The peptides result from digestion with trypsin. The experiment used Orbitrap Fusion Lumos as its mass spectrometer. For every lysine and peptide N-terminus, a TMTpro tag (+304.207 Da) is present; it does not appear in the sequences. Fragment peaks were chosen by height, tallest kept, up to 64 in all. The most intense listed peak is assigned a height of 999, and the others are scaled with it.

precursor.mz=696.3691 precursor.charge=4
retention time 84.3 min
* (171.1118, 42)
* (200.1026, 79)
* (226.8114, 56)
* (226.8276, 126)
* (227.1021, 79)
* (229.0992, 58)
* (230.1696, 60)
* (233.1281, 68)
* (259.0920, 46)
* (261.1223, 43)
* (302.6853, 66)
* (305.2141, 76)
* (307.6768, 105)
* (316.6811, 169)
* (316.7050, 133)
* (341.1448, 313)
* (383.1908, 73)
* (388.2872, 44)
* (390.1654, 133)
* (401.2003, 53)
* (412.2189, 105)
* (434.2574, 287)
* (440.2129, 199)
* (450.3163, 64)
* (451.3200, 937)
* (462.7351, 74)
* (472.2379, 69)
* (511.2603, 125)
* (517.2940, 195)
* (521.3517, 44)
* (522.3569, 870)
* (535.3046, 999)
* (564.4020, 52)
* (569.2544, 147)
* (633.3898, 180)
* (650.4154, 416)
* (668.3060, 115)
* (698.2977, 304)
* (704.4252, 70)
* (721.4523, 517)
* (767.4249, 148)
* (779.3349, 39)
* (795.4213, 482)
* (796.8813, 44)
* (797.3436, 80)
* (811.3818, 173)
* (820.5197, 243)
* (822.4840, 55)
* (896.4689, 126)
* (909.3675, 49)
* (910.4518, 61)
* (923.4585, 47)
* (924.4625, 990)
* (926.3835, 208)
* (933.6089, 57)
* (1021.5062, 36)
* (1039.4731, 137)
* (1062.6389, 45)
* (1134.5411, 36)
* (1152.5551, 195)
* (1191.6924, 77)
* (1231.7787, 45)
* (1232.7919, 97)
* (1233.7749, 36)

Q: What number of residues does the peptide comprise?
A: The peptide is 19 residues long.

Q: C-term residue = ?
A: The residue is lysine (K).

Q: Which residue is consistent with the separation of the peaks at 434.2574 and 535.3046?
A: The distance between the peaks is 101.0472, which fits the residue mass of threonine (T), 101.0477.

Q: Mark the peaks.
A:
| m/z | ion |
|---|---|
| 451.3200 | y1 |
| 522.3569 | y2 |
| 650.4154 | y3 |
| 721.4523 | y4 |
| 820.5197 | y5 |
| 933.6089 | y6 |
| 1062.6389 | y7 |
| 1191.6924 | y8 |
| 767.4249 | y11++ |
| 434.2574 | b1 |
| 535.3046 | b2 |
| 795.4213 | b4 |
| 924.4625 | b5 |
| 1021.5062 | b6 |
| 1152.5551 | b7 |
| 633.3898 | y3-NH3 |
| 704.4252 | y4-NH3 |
| 517.2940 | b2-H2O |
| 1134.5411 | b7-H2O |
| 896.4689 | a5 |
| 171.1118 | internal VA |
| 200.1026 | internal AQ |
| 227.1021 | internal EP |
| 229.0992 | internal PM |
| 233.1281 | internal PY-CO |
| 259.0920 | internal EE |
| 261.1223 | internal PY |
| 341.1448 | internal PEN |
| 390.1654 | internal PYE |
| 440.2129 | internal PENV |
| 569.2544 | internal PENVE |
| 668.3060 | internal PMPENV |
| 698.2977 | internal PENVEE |
| 305.2141 | cleaved tag |

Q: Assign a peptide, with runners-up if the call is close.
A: {"ETPYEPMPENVEEIVAQAK": 0.99}

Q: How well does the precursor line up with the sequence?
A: With a calculated m/z of 696.3671, the error comes to +2.9 ppm.

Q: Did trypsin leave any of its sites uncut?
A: Zero.

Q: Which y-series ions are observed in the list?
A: y1, y2, y3, y4, y5, y6, y7, y8 and y11.

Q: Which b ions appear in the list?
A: b1, b2, b4, b5, b6 and b7.